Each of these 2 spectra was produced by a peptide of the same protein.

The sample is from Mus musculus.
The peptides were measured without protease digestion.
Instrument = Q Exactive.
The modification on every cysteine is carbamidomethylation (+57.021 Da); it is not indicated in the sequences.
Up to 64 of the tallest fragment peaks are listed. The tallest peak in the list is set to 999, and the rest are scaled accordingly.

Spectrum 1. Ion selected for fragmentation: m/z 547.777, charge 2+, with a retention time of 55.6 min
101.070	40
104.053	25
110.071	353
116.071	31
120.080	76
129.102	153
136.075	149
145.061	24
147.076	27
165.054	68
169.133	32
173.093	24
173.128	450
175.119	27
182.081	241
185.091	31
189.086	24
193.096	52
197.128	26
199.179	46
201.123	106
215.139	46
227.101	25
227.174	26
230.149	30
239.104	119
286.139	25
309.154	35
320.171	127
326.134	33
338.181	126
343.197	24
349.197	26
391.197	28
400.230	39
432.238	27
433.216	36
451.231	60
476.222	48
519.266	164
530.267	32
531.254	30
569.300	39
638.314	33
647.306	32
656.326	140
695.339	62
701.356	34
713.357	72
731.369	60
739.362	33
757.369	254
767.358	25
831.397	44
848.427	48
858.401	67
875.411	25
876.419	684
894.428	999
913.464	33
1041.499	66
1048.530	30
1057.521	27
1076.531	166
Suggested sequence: SIHTKTTSGY 99%
Assigned peaks: y1 182.081, y2 239.104, y3 326.134, y6 656.326, y7 757.369, y8 894.428, b2 201.123, b3 338.181, b9 913.464, y6-18 638.314, y7-18 739.362, y8-18 876.419, b3-18 320.171, a2 173.128, int. SG 145.061, int. TS 189.086, int. TK 230.149, immonium H 110.071, immonium Y 136.075

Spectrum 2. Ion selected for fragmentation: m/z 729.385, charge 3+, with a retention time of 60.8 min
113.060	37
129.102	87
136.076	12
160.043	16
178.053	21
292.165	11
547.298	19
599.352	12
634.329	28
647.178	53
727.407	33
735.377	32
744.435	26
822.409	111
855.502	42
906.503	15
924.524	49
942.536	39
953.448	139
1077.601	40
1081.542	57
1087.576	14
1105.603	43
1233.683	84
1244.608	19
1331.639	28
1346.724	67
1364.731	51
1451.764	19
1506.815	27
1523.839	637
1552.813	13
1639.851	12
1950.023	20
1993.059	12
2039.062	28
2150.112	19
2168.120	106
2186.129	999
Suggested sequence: (ac)-SIRVTQKSYKMSTSGPRAF 99%
Assigned peaks: y5 547.298, y6 634.329, y7 735.377, y8 822.409, y9 953.448, y10 1081.542, y11 1244.608, y12 1331.639, b5 599.352, b6 727.407, b7 855.502, b8 942.536, b9 1105.603, b10 1233.683, b11 1364.731, b12 1451.764, b13 1552.813, b14 1639.851, b17 1950.023, y18-18 2039.062, b8-18 924.524, b9-18 1087.576, b11-18 1346.724, a9 1077.601, prec 2186.129, immonium Y 136.076

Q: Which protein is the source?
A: Keratin, type II cytoskeletal 8 (Krt8, P11679).

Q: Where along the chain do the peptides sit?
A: SIRVTQKSYKMSTSGPRAF (2-20), SIHTKTTSGY (416-425).

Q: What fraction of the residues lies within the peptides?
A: The sequence coverage is 29 of 490 residues, equal to 6%.